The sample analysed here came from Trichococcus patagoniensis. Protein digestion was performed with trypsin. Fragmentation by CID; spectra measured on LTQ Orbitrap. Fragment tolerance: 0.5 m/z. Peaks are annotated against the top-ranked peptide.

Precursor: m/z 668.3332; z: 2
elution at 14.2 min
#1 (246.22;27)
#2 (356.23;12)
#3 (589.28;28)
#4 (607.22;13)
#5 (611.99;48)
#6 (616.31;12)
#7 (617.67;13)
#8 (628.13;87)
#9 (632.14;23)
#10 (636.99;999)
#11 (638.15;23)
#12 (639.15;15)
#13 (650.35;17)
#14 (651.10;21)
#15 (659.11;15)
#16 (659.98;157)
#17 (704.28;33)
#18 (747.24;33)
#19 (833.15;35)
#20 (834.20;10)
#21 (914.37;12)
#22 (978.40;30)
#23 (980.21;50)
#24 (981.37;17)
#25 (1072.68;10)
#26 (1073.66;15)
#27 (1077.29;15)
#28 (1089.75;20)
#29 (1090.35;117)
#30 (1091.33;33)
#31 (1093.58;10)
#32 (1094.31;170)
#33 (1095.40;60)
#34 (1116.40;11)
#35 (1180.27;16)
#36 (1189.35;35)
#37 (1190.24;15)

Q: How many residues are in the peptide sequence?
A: Length: 11 residues.

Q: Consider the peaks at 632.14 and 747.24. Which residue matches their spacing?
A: Taking the difference yields 115.10, in agreement with aspartate (D), residue mass 115.03.

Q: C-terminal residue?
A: Lysine (K).

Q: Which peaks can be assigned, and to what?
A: {"246.22": "y2 +VK", "589.28": "y5 +NND", "704.28": "y6 +D", "833.15": "y7 +E", "980.21": "y8 +F", "1094.31": "y9 +N", "611.99": "y10^2 +K", "632.14": "b5", "747.24": "b6 +D", "1090.35": "b9 +NND", "1189.35": "b10 +V", "834.20": "y7+i", "981.37": "y8+i", "1091.33": "b9+i", "1095.40": "y9+i", "1190.24": "b10+i"}

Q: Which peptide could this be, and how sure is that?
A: IKNFEDNNDVK
Match probability: 99%

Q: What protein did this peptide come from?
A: Uncharacterized protein (AIM24 family) (C8U37_11827, A0A2T5IEH8), residues 4 to 14.

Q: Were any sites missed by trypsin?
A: 1, after K2.

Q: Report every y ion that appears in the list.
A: y2, y5, y6, y7, y8, y9 and y10.

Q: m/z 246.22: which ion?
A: m/z 246.22: y2, the last 2 residues (VK), charge 1+.